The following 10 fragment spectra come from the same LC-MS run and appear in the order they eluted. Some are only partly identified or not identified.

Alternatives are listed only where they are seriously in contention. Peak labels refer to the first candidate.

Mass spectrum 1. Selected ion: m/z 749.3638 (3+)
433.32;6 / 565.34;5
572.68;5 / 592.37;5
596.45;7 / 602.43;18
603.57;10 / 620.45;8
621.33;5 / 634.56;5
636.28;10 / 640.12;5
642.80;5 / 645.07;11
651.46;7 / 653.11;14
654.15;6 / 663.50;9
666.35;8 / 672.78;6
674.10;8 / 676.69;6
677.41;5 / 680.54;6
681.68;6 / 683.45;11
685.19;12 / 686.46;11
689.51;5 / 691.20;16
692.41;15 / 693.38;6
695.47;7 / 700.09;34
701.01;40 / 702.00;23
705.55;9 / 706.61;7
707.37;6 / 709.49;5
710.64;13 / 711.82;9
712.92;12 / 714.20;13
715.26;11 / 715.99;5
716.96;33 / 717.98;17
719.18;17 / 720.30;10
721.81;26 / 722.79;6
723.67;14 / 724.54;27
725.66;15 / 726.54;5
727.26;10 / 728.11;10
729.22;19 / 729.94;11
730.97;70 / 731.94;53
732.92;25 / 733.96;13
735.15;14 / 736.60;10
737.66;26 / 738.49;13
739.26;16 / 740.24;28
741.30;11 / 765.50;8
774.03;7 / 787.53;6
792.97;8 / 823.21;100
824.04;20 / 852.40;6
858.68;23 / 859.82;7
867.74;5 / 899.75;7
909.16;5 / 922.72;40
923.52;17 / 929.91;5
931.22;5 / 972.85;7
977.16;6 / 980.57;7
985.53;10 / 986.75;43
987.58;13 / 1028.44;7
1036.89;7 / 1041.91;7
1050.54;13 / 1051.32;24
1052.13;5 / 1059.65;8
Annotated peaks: b6-H2O or y6-NH3 (700.09); b6-NH3 or b18^3 (701.01); y6 (716.96); b14^2 (823.21); b16^2 (922.72); b17^2 (986.75); b18^2 (1050.54)
Proposed sequence: MQEEVTRREEAAVDAQQQK, outside chance, 25% / other, favoured, 75%

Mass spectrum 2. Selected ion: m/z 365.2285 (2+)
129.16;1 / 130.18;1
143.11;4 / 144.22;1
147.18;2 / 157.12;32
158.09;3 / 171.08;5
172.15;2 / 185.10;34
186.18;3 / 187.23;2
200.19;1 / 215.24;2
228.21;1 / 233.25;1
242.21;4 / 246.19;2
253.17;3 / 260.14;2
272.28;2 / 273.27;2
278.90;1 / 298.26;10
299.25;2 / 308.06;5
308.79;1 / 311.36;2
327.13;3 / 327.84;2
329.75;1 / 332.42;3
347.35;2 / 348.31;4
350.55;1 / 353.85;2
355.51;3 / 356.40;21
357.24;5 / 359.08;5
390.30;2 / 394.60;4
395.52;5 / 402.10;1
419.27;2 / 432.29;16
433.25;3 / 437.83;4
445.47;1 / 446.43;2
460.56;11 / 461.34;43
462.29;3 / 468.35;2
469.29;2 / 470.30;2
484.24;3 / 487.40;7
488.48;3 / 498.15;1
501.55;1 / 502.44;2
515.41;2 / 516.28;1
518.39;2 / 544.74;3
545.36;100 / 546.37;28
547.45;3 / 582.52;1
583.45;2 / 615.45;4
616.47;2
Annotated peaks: y1 (147.18); a2 (157.12); b2 (185.10); y2 (246.19); b3 (298.26); parent-H2O^2 (356.40); y4 (432.29); y4 M+1 (433.25); b5 (484.24); y5 (545.36); y5 M+1 (546.37); b6 (583.45)
Proposed sequence: AILGEVK, probable, 85% / other, outside chance, 15%

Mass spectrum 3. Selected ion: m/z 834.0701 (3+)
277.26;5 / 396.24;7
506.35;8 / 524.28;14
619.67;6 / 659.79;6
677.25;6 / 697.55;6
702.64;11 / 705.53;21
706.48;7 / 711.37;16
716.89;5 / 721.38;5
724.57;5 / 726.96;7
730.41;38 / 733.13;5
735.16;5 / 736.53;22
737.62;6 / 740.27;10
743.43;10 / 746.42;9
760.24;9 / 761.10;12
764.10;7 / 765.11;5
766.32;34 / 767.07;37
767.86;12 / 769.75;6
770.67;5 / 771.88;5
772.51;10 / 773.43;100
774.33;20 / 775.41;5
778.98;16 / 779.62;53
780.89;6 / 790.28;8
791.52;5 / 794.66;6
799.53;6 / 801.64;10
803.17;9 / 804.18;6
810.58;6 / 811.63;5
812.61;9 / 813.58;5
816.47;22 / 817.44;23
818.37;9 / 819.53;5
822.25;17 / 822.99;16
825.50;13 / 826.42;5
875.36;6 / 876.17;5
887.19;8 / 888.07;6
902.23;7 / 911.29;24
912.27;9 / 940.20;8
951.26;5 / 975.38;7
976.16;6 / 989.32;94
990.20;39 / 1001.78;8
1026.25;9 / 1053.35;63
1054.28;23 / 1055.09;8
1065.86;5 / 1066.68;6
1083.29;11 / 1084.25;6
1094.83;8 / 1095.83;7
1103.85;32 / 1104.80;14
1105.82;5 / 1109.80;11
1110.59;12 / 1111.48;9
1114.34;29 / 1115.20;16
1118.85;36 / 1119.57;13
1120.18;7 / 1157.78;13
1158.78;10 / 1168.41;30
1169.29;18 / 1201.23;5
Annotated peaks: y3 (396.24); y4 (524.28); b21^3 (702.64); b16-H2O^2 (822.99); b18^2 (911.29); b20^2 (989.32); b21^2 (1053.35); b22^2 (1103.85); y21^2 (1114.34); y22^2 (1157.78); b23^2 (1168.41); y23^2 (1201.23)
Proposed sequence: VSSPGSRPPIHTTTEDSAGVQTEF, secure, 99%

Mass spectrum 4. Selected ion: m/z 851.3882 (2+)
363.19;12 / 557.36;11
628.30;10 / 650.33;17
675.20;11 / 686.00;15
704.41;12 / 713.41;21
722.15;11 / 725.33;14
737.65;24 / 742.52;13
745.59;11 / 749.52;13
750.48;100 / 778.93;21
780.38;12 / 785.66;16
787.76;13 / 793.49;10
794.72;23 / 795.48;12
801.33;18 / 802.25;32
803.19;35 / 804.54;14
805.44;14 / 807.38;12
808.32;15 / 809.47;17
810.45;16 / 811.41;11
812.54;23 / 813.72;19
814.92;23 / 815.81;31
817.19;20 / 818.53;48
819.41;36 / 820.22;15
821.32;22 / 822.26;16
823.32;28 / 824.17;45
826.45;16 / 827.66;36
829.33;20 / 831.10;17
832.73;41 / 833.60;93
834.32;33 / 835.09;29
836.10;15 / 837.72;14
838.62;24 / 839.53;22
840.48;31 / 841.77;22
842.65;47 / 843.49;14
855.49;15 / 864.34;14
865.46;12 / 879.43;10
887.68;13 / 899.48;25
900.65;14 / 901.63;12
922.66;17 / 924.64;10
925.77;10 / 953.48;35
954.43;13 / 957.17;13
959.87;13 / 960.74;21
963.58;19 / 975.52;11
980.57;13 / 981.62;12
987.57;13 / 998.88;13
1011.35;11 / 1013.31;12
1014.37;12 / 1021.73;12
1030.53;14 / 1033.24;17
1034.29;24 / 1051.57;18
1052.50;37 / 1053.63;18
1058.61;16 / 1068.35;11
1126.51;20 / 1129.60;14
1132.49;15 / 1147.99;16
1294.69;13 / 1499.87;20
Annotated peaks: y3 (363.19); b5 (650.33); y12^2 (713.41); b6 (749.52); y7 (793.49); parent-H2O^2 (842.65); y8 (953.48); y8 M+1 (954.43); y9 (1052.50); y9 M+1 (1053.63); y11 (1294.69)
Proposed sequence: IYMNQVC(cam)DDTVTSR, probable, 90%

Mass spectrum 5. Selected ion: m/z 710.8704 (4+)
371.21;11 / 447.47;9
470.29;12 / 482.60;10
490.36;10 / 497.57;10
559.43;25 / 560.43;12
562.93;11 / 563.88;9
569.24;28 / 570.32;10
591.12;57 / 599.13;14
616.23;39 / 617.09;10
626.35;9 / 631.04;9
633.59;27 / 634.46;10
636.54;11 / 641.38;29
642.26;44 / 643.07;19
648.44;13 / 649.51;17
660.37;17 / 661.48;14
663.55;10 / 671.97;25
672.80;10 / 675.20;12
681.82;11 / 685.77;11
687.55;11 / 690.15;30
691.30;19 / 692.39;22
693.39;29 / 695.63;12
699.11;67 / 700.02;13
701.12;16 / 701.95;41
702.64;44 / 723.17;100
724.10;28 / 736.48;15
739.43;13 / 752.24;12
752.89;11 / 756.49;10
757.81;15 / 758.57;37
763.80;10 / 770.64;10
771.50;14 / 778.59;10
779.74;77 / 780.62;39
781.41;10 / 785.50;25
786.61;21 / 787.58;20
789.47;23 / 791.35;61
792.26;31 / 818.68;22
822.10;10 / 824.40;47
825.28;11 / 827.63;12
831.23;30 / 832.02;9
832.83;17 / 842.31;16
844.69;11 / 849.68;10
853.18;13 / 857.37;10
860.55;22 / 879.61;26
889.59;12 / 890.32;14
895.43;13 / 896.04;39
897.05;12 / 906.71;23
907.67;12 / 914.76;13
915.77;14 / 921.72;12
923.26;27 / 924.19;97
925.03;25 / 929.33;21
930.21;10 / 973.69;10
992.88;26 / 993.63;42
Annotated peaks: b4 (371.21); b5 (470.29); b7 (626.35); b13^2 (642.26); b14^2 (699.11); y14^2 (723.17); y15^2 (779.74); y23^3 (791.35); y24^3 (824.40); b16^2 (831.23); y16^2 (853.18)
Proposed sequence: GVDVVVGGHTNTFLYTGNPPSKEVPAGK, probable, 90%

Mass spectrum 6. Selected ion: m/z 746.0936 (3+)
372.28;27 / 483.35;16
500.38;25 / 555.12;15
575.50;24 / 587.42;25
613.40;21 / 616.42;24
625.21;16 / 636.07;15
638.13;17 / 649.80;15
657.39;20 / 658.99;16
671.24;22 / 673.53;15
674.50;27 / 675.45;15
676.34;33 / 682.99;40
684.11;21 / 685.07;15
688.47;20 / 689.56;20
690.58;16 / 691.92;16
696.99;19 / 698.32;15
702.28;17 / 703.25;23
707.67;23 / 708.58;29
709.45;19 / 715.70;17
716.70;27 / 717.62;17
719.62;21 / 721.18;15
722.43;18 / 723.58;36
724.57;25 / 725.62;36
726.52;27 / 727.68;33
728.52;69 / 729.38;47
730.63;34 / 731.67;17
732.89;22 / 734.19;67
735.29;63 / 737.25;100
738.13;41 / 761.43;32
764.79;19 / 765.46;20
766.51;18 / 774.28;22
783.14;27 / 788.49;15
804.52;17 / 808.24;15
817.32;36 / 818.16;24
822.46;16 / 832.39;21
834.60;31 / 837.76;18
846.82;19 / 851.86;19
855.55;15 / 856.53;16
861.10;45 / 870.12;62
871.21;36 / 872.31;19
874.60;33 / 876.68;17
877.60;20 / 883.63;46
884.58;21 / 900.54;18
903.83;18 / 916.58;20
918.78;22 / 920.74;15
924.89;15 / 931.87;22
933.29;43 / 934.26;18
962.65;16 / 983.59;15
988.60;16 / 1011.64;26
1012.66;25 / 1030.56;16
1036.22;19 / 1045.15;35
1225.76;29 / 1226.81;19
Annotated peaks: y3 (372.28); y11^2 (613.40); y6 (657.39); y7 (788.49); b15^2 (876.68); b7 (883.63); b7 M+1 (884.58); y8 (916.58); b16^2 (933.29); b8 (1011.64); y11 (1225.76); y11 M+1 (1226.81)
Proposed sequence: RIVWQAEKPVLQMTALPQK, secure, 99%

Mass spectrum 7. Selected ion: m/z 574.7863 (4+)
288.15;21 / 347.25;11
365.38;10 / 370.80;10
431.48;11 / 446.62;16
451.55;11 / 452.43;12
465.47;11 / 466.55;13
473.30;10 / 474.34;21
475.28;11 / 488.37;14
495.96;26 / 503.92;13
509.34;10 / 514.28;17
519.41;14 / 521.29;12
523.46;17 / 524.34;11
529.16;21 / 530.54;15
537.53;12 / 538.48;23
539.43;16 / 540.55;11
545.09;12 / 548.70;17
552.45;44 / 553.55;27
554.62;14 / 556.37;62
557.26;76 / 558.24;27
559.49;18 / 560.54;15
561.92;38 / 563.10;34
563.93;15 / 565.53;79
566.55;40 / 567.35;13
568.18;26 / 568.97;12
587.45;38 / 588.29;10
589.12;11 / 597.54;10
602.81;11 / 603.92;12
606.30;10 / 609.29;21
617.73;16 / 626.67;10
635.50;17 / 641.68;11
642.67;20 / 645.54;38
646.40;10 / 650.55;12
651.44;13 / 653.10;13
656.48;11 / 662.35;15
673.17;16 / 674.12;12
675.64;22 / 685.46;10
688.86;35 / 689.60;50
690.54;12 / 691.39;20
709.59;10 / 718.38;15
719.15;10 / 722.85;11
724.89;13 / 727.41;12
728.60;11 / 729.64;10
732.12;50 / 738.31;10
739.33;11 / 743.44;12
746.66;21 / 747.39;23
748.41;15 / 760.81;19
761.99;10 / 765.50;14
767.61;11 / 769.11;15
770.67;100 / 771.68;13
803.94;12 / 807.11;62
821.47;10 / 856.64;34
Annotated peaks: b4 (509.34); y9^2 (552.45); y10^2 (645.54); y11^2 (688.86); y5 (691.39); b11^2 (718.38); y12^2 (770.67)
Proposed sequence: HKENTFYSWLEGLC(cam)VEKR, uncertain, 55% / other, uncertain, 45%

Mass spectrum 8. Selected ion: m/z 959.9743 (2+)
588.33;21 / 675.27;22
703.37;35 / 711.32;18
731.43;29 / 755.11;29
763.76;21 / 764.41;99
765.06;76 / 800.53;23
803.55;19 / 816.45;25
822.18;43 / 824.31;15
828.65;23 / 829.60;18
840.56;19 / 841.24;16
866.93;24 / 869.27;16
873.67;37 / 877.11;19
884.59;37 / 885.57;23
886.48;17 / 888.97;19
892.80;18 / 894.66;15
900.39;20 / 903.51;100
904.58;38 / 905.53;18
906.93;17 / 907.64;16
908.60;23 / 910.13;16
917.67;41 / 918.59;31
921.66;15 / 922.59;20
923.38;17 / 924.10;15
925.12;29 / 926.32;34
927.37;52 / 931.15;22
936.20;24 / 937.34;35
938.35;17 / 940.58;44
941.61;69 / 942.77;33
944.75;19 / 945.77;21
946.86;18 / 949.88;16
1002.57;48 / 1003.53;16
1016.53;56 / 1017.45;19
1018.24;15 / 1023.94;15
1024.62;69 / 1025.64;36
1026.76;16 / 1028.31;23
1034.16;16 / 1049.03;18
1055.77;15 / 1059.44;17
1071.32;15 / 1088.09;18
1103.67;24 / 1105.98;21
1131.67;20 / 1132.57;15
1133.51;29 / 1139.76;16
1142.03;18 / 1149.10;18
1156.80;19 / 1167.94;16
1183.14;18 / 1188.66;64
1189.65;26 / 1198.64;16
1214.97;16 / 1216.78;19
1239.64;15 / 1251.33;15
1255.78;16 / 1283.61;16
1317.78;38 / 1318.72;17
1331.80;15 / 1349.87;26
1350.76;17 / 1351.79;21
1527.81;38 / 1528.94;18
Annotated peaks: y5 (588.33); y6 (703.37); b6 (731.43); y14^2 (764.41); y7 (816.45); y15^2 (822.18); y8 (903.51); y8 M+1 (904.58); y9 (1002.57); y9 M+1 (1003.53); b9 (1016.53); b9 M+1 (1017.45); b10 (1103.67); y10 (1131.67); y10 M+1 (1132.57); y11 (1188.66); y11 M+1 (1189.65); b11-H2O (1198.64); y12 (1317.78); y12 M+1 (1318.72); y14 (1527.81); y14 M+1 (1528.94)
Proposed sequence: LYDPIEGEVSIDGQDIR, secure, 99%

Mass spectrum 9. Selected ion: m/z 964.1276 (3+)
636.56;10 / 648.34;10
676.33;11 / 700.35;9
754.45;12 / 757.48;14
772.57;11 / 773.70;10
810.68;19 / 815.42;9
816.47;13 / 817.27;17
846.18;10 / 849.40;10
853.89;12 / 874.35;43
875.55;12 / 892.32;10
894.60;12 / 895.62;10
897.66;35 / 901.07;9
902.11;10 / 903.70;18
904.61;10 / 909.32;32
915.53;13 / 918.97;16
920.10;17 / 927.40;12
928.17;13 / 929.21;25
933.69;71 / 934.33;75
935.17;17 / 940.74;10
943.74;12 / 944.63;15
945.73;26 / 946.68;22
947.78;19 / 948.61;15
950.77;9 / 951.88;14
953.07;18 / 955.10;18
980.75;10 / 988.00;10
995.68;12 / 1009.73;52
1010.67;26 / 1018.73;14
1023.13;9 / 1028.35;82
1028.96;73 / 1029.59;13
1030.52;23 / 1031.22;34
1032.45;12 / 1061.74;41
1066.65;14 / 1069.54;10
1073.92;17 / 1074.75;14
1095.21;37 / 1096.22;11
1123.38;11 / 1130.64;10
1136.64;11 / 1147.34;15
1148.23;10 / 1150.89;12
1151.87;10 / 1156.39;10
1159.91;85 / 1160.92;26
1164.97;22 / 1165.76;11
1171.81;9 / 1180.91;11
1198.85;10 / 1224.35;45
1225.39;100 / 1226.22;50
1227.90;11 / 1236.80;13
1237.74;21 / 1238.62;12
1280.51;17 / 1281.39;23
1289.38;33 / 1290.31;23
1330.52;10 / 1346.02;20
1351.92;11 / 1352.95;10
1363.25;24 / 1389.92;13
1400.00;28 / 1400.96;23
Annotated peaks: y13^2 (757.48); y15^2 (849.40); y23^3 (897.66); b16^2 (929.21); y18^2 (1030.52); y19^2 (1095.21); y20^2 (1159.91); y21^2 (1225.39); y22^2 (1289.38)
Proposed sequence: ISLQMEEFNTAIYSNDDLLSSKEDK, probable, 90%

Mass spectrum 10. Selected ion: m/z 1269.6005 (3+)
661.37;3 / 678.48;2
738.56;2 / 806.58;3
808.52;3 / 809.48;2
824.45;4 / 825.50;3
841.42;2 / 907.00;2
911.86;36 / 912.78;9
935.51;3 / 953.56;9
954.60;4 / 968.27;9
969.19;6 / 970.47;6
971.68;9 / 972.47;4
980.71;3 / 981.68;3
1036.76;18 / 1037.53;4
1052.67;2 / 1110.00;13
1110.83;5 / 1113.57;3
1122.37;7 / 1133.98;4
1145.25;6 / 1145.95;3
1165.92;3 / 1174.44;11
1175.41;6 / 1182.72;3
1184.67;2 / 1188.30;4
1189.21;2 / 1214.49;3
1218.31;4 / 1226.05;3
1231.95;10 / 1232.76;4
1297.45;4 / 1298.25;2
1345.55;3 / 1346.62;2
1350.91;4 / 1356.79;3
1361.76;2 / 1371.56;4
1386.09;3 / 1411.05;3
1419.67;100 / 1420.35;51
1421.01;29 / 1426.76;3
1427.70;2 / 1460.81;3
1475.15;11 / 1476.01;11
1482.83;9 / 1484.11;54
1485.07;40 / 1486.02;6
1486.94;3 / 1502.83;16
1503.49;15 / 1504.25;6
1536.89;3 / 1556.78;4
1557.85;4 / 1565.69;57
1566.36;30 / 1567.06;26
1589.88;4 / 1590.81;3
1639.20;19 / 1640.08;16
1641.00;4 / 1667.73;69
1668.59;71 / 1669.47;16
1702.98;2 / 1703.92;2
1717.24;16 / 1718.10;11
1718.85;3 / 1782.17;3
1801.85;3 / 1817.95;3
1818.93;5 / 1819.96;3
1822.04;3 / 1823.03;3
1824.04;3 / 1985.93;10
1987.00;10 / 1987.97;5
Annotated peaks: b7 (841.42); y15^2 (911.86); y16^2 (968.27); b8 (970.47); y19^2 (1110.00); y20^2 (1174.44); b10 (1214.49); y21^2 (1231.95); b11 (1345.55); b11 M+1 (1346.62); y24^2 (1419.67); y25-H2O^2 or y25-NH3^2 (1475.15); y12 (1482.83); y25^2 (1484.11); y26^2 (1565.69); y27^2 (1639.20); y28^2 (1667.73); y29^2 (1717.24); b17 (1985.93); b17 M+1 (1987.00)
Proposed sequence: MNEVGFYEPFMDEPSVIPNKPYTEEELVEFVK, probable, 90%

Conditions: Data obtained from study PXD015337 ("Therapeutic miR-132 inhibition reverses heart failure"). Taxonomy: Rattus norvegicus. The sample: material: neonatal rat cardiomyocytes, membrane protein fraction. Proteins were digested with trypsin. The spectra were recorded on Orbitrap Fusion Lumos. Fragments were measured at unit resolution, so match them within 0.5 m/z.